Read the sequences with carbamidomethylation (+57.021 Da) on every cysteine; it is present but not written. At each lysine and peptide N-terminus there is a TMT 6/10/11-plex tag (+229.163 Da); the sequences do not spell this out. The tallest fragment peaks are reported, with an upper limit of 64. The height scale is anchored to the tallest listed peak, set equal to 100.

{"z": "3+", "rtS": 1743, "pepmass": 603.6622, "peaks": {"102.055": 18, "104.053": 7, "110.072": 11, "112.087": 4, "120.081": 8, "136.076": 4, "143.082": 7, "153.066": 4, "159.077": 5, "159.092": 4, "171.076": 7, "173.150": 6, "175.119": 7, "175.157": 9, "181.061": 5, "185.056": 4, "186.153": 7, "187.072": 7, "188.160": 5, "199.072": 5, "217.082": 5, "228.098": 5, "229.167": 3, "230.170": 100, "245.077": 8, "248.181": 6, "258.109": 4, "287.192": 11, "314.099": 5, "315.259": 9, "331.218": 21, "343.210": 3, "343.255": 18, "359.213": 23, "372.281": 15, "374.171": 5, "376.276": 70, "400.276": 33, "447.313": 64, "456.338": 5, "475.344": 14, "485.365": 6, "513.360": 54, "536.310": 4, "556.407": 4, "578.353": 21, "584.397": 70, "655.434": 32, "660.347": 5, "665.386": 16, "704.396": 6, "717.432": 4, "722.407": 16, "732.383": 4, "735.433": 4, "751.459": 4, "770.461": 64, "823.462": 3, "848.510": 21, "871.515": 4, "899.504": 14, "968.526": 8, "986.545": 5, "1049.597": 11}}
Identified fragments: y1 at 376.276, y2 at 447.313, y3 at 578.353, y4 at 665.386, y5 at 722.407, y6 at 823.462, b1 at 287.192, b2 at 400.276, b3 at 513.360, b4 at 584.397, b5 at 655.434, b6 at 770.461, b7 at 899.504, b8 at 986.545, y5-H2O at 704.396, b8-H2O at 968.526, a2 at 372.281, a3 at 485.365, a7 at 871.515, int. AA at 143.082, int. TG at 159.077, int. AD at 187.072, int. ES-H2O at 199.072, int. ES at 217.082, int. DE at 245.077, int. AAD at 258.109, imm(E) at 102.055, imm(M) at 104.053, cleaved tag at 230.170
Sequence: GILAADESTGSMAK (99%)
Formula: C71[13C]8H135N17[15N]2O26S
Calculated monoisotopic mass: 1807.9755 Da
Matched intensity: 72%
Organism: Danio rerio
Measured neutral mass: 1807.965 Da
Residues the ladder does not order: none

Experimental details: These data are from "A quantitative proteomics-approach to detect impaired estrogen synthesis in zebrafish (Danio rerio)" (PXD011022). Sample species: Danio rerio. Tissue homogenized in urea/thiourea/CHAPS/TEAB; TCEP reduction, iodoacetamide alkylation, overnight trypsin digestion; TMT-6plex labelling and pooling; nanoLC gradient 5–95% acetonitrile, data-dependent acquisition on Q Exactive. Sample conditions: material: testis; time: 21 days exposure. Digestion was done with trypsin. Instrument = Q Exactive.